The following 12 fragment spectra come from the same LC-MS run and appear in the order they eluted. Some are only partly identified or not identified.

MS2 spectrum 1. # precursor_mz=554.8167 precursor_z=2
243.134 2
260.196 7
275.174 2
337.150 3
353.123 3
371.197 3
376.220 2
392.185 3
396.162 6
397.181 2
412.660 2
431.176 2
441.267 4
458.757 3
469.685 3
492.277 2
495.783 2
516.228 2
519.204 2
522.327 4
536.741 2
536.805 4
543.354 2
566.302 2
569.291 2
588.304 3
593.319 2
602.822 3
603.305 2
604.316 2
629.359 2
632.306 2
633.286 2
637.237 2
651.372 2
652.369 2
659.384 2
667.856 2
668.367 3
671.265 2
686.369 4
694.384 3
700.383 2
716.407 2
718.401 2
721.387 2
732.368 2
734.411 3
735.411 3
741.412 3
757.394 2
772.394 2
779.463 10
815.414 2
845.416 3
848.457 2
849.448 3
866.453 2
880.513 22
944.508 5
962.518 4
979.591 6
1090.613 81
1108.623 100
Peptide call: EVTKEVYLK, probability 0.99
Calculated mass: 1107.6176 Da
Explained intensity: 46%
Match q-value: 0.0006
What each peak is: y2 260.196 | y4 522.327 | b5-H2O 569.291 | y5 651.372 | b6-H2O 668.367 | b6 686.369 | y6 779.463 | y7 880.513 | b8-H2O 944.508 | b8 962.518 | y8 979.591 | p 1108.623

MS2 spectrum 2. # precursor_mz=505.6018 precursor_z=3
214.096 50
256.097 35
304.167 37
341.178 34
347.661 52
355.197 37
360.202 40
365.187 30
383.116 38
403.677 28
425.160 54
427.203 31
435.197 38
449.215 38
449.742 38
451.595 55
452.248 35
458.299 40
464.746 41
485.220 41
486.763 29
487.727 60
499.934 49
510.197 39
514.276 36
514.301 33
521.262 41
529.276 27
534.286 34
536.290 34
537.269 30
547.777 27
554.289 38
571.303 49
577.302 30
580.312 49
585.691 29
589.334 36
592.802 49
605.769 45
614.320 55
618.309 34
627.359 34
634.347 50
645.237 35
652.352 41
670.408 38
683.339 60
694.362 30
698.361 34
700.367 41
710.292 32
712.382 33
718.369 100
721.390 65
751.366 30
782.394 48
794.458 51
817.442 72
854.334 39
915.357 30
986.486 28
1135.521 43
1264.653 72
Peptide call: HIKDGFVENQLSK, probability 0.90
Calculated mass: 1513.7889 Da
Explained intensity: 13%
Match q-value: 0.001
What each peak is: y5 589.334 | b6 698.361 | y6-H2O 700.367 | y6 718.369 | y7 817.442 | y11 1264.653

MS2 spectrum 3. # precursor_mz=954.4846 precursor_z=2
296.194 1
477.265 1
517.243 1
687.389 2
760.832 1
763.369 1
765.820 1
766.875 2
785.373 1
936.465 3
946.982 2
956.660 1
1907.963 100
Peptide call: IYVTGNDKTNDHVIYR, probability 0.90
Calculated mass: 1906.9537 Da
Explained intensity: 90%
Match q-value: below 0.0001
What each peak is: b4 477.265 | y5 687.389 | b7 763.369 | y13^2 766.875 | p 1907.963

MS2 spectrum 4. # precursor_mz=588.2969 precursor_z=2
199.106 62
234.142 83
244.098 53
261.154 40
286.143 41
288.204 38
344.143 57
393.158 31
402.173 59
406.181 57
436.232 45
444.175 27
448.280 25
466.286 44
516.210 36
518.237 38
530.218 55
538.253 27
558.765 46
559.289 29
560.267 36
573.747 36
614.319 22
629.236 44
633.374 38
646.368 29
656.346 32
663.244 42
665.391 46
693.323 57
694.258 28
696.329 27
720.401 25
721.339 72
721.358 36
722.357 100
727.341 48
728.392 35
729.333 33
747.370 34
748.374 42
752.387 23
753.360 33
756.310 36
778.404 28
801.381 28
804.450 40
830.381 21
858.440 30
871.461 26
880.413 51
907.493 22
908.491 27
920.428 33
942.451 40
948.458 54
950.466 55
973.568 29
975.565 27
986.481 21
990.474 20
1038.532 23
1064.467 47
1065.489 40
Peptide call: HMFNPTTISK, probability 0.90
Calculated mass: 1174.5805 Da
Explained intensity: 13%
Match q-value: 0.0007
What each peak is: y2 234.142 | b7-H2O^2 406.181 | y4 448.280 | b4 530.218 | y6 646.368 | y8 907.493 | b8 942.451 | y9 1038.532

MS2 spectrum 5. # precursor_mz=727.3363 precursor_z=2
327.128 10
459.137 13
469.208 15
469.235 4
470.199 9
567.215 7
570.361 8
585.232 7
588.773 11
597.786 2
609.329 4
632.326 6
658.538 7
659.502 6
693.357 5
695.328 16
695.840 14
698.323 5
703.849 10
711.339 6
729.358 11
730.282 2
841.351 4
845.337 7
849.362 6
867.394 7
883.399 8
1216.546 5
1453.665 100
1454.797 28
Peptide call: GSDTHSLM[Oxidation]FTDVK, probability 0.90
Calculated mass: 1452.6555 Da
Explained intensity: 38%
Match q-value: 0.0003
What each peak is: b6-H2O 567.215 | b6 585.232 | y10^2 597.786 | y5 609.329 | b7 698.323 | b8 845.337 | p 1453.665

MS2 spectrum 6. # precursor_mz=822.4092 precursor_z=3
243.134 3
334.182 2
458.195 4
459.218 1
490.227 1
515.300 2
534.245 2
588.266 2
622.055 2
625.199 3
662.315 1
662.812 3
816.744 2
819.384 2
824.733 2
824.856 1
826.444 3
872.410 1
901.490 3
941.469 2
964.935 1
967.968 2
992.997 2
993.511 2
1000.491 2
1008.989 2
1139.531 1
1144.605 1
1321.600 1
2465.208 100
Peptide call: REGDITEAYANTDKANNVLGWK, probability 0.60 or something else, probability 0.40
What each peak is: b4 458.195 | y9^2 515.300 | p-NH3^3 816.744 | b8 872.410 | y8 901.490 | y10 1144.605 | b12 1321.600 | p 2465.208

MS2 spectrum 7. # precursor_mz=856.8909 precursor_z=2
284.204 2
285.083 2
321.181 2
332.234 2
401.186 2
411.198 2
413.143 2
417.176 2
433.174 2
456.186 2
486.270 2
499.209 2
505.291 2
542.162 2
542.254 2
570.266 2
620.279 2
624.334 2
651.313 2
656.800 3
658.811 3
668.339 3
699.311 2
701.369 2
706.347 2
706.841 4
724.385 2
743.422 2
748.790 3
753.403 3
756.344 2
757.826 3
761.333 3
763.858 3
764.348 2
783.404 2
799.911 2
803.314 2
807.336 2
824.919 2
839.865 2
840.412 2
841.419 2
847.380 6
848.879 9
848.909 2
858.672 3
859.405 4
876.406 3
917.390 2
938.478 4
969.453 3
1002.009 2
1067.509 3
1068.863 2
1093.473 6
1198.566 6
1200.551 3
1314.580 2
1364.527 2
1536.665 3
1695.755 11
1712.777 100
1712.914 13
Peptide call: WDVNMEWQYEGKK, probability 0.90
Calculated mass: 1711.7664 Da
Explained intensity: 45%
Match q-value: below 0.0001
What each peak is: y3 332.234 | b3 401.186 | y5 624.334 | y10^2 656.800 | y11^2 706.347 | y12^2 763.858 | y7 938.478 | y8 1067.509 | y9 1198.566 | b10-NH3 1364.527 | p 1712.777

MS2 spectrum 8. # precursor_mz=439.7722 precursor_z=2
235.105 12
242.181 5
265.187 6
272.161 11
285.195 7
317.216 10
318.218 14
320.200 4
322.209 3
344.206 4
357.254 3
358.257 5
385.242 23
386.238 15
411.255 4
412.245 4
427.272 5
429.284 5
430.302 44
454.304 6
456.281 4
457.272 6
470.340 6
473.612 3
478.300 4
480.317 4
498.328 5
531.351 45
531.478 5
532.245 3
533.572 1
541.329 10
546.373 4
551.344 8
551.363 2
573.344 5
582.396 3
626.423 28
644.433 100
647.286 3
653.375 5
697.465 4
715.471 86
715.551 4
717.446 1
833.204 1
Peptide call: YALTLGIK, probability 0.99
Calculated mass: 877.5273 Da
Explained intensity: 68%
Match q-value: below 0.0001
What each peak is: b2 235.105 | internal-TLG 272.161 | y3 317.216 | a3 320.200 | internal-LTLG 385.242 | y4 430.302 | y5 531.351 | y6-H2O 626.423 | y6 644.433 | y7-H2O 697.465 | y7 715.471

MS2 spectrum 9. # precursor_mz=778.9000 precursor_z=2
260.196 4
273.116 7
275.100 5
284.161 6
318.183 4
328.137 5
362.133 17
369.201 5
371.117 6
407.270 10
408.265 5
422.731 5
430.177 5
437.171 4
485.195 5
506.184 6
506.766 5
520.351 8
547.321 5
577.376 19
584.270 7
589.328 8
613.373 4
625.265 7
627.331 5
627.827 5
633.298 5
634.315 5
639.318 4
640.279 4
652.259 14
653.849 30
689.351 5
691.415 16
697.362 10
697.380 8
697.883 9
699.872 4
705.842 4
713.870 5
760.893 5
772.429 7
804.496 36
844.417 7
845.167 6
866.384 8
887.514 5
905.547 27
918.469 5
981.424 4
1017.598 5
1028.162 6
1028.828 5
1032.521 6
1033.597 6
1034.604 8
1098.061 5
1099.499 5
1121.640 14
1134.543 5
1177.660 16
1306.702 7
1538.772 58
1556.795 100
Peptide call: YSEGSQTLNGLFIK, probability 0.99
Calculated mass: 1555.7882 Da
Explained intensity: 54%
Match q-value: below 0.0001
What each peak is: y2 260.196 | internal-GLF 318.183 | b3-H2O 362.133 | y3 407.270 | b4 437.171 | b5-H2O 506.184 | y4 520.351 | y5 577.376 | y11^2 589.328 | b6 652.259 | y12^2 653.849 | y6 691.415 | y13^2 697.362 | y7 804.496 | b8 866.384 | y8 905.547 | y9 1033.597 | y11 1177.660 | y12 1306.702 | p 1556.795

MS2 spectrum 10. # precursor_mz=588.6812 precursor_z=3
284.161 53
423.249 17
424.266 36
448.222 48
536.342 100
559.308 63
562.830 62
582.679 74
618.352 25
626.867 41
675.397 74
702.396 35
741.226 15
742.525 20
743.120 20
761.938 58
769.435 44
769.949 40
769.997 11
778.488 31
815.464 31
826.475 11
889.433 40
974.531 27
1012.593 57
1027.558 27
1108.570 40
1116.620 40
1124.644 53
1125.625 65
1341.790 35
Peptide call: ILSTPKPSSGFLLLYK, probability 0.90
Calculated mass: 1763.0233 Da
Explained intensity: 39%
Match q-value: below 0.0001
What each peak is: y4 536.342 | y10^2 562.830 | p-H2O^3 582.679 | y11-NH3^2 618.352 | y11^2 626.867 | y12^2 675.397 | y14^2 769.435 | y10 1124.644 | b13 1341.790

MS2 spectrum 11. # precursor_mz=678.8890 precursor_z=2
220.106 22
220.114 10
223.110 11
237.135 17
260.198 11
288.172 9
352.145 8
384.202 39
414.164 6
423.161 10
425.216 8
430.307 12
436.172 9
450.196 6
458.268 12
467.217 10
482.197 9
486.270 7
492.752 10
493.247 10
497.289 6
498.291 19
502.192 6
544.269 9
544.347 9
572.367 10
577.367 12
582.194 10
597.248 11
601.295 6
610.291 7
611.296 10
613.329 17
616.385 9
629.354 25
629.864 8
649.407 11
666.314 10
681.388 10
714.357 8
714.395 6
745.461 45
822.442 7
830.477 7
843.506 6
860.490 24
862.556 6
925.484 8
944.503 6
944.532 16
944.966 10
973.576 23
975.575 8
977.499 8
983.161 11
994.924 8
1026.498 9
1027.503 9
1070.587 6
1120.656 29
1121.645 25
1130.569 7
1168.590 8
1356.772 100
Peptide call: VHFIDPAFGLLK, probability 0.99
Calculated mass: 1355.7602 Da
Explained intensity: 43%
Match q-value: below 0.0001
What each peak is: b2 237.135 | y2 260.198 | b3 384.202 | y4 430.307 | internal-PAFGL 486.270 | b9^2 492.752 | b4 497.289 | y5 577.367 | y11^2 629.354 | y7 745.461 | y8 860.490 | y9 973.576 | y10 1120.656 | p 1356.772

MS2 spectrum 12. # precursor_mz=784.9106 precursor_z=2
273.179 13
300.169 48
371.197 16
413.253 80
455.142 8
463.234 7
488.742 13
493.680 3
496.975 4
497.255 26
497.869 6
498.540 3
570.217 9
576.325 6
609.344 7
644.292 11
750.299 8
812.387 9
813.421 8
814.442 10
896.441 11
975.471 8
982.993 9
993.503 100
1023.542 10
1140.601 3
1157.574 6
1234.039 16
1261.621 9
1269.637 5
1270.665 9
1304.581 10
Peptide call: LWIYPSNSSNIFK, probability 0.90
Calculated mass: 1567.8035 Da
Explained intensity: 62%
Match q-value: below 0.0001
What each peak is: b2 300.169 | b3 413.253 | internal-WIY 463.234 | y9-NH3^2 488.742 | y9^2 497.255 | b4 576.325 | y8 896.441 | y9-H2O 975.471 | y9 993.503 | y11 1269.637

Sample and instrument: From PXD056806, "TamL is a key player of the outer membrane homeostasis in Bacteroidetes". The specimen is from Flavobacterium johnsoniae. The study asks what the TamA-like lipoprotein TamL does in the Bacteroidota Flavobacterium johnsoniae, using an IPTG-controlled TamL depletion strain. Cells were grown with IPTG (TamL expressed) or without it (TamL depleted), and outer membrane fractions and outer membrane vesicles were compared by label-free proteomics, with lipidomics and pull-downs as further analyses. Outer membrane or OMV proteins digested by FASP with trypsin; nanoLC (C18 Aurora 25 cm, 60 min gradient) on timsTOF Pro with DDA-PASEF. Protease for the digest: trypsin. The instrument used was timsTOF Pro.